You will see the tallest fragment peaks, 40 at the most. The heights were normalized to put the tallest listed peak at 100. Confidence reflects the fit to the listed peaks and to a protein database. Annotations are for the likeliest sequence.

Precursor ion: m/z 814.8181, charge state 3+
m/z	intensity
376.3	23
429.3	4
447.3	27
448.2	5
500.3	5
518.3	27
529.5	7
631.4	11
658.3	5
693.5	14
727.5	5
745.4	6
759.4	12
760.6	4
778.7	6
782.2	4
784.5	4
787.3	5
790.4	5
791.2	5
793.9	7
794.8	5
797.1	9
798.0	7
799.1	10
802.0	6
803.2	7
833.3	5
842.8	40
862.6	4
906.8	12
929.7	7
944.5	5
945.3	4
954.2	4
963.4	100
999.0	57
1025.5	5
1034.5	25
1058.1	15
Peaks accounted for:
376.3: y1
447.3: y2
518.3: y3
631.4: y4
759.4: y5
658.3: b4
745.4: b5
944.5: b7
842.8: b13++
906.8: b14++
963.4: b15++
999.0: b16++
1034.5: b17++
429.3: y2-H2O
727.5: b5-H2O
693.5: y10++ or b11++
448.2: y2 isotope
760.6: y5 isotope
945.3: b7 isotope
Candidate: [TMT6plex]-IDSLSAQLSQLQK[Acetyl]QLAAK[TMT6plex]
Assignment confidence: confident
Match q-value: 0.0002 | Residues whose order the peaks leave open: I1-L4, A6-Q7, L8-K13

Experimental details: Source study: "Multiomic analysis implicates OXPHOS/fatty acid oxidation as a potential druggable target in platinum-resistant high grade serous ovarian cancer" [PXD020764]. The sample was taken from Homo sapiens. Experimental condition: material: cells; health: high grade serous ovarian cancer; extract: acetyl-lysine peptide enrichment (acetylome); multiplexed conditions: cell line pairs (platinum-sensitive and resistant), carboplatin 8 h, 24 h or vehicle, plus bridge channel. Enzyme used for proteolysis: trypsin. Measured on Orbitrap Fusion (CID). Fragments were measured at unit resolution, so match them within 0.5 m/z.